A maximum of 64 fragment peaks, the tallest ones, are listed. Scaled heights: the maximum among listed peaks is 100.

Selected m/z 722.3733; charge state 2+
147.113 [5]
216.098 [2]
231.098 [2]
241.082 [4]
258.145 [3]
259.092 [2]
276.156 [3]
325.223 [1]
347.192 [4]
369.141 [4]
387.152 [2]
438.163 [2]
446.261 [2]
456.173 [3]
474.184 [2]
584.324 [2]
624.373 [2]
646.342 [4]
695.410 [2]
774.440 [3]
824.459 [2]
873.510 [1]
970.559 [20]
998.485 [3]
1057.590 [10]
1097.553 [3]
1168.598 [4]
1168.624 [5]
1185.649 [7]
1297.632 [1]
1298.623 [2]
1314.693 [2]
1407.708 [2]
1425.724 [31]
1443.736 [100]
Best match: EEQSPVKAEVAEK
Probability: 0.99
Formula: C61H102N16O24 | Theoretical neutral mass: 1442.7253 Da | Share of listed intensity explained: 84% | Bond coverage: 11 of 12 | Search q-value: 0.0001 | From protein: Microtubule-associated protein 1B (Map1b, P14873) | Species: Mus musculus | Observed mass: 1442.732 Da | Stretches of unproven order: A8-E9
Assigned peaks:
147.113 [5] (y1)
216.098 [2] (int. QS)
231.098 [2] (a2)
241.082 [4] (b2-H2O)
258.145 [3] (y2-H2O)
259.092 [2] (b2)
276.156 [3] (y2)
325.223 [1] (int. PVK)
347.192 [4] (y3)
369.141 [4] (b3-H2O)
387.152 [2] (b3)
438.163 [2] (?)
446.261 [2] (y4)
456.173 [3] (b4-H2O)
474.184 [2] (b4)
584.324 [2] (y11-H2O(2+))
624.373 [2] (int. PVKAEV)
646.342 [4] (y6)
695.410 [2] (?)
774.440 [3] (y7)
824.459 [2] (?)
873.510 [1] (y8)
970.559 [20] (y9)
998.485 [3] (b9)
1057.590 [10] (y10)
1097.553 [3] (b10)
1168.598 [4] (b11)
1168.624 [5] (y11-NH3)
1185.649 [7] (y11)
1297.632 [1] (b12)
1298.623 [2] (?)
1314.693 [2] (y12)
1407.708 [2] (?)
1425.724 [31] (?)
1443.736 [100] (prec)

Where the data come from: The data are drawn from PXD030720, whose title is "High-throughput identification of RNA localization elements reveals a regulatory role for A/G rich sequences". In terms of species, the sample is from Mus musculus. Conditions of this sample: material: RNA pull-down eluate from differentiated neuronal cell lysate; extract: desthiobiotinylated RNA affinity purification. Digestion: trypsin. Acquired on Q Exactive HF. The software merged each recognised isotope cluster into one peak at charge 1.